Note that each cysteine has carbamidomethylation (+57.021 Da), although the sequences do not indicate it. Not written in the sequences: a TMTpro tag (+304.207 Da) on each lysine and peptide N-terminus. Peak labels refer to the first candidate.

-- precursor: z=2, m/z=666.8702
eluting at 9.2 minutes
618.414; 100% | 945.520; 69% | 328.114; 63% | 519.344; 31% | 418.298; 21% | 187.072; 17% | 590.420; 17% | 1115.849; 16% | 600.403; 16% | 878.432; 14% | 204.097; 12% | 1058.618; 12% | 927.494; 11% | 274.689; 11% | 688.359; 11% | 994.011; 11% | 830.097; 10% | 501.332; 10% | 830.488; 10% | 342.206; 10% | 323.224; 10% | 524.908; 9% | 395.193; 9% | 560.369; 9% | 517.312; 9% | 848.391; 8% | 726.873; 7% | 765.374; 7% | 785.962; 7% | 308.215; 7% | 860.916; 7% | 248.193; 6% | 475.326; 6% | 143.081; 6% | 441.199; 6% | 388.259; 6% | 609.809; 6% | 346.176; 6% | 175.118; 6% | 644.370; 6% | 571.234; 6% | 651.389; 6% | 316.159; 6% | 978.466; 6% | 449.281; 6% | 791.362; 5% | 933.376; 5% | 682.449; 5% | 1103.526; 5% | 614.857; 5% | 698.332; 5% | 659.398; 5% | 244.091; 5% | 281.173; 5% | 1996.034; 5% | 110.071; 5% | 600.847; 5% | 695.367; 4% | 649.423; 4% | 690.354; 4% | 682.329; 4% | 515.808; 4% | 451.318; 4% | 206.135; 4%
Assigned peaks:
* 143.08 = internal AA
* 187.07 = y2-NH3
* 204.10 = y2
* 328.11 = internal PDD
* 418.30 = b1
* 441.20 = internal PDDI
* 501.33 = b2-H2O
* 519.34 = b2
* 590.42 = a3
* 600.40 = b3-H2O
* 618.41 = b3
* 830.49 = b5
* 927.49 = b6-H2O
* 945.52 = b6
* 1058.62 = b7
Hits:
- LTVPDDIAAN [99%]
PTMs: only the fixed ones
Monoisotopic mass: 1331.7257 Da
Mass error: +0.1 ppm
Intensity explained: 55%
Bonds covered: 7 of 9
Protein: N(G),N(G)-dimethylarginine dimethylaminohydrolase 1 (DDAH1, O94760)
Organism: Homo sapiens
Residues whose order the peaks leave open: P4-D5, A9-N10

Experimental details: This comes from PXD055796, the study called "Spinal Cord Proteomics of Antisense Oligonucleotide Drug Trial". Material from Homo sapiens was analysed. The sample: run type: fraction series; material: spinal cord tissue; extract: high-pH reversed-phase peptide fraction; fraction: 62. Peptides were generated by digestion with trypsin. The mass spectrometer used was Orbitrap Astral, with HCD as the fragmentation method.